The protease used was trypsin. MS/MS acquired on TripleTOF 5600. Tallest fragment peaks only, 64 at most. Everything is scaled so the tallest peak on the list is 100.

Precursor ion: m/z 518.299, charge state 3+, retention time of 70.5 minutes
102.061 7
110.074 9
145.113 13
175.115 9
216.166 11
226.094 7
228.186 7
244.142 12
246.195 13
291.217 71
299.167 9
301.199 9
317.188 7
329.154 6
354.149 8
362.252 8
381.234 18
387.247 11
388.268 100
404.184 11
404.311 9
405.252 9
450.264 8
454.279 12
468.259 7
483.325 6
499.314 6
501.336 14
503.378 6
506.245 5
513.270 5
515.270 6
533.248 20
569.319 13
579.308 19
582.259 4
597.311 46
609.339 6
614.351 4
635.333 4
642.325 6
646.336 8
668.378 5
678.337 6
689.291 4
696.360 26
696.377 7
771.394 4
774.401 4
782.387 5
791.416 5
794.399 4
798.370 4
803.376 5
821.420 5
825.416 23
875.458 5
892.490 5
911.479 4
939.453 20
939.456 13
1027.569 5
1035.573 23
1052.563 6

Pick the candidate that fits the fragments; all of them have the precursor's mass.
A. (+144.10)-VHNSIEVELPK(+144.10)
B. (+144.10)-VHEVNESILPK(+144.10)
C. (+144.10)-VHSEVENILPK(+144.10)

The answer is C.

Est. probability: 0.99
Marked peaks: 388.27 is y2 | 291.22 is y1 | 597.31 is b4 | 825.42 is b6 | 579.31 is b4-18 | 381.23 is b2 | 939.46 is b7 | 450.26 is b3-18 | 696.38 is b5 | 1052.56 is b8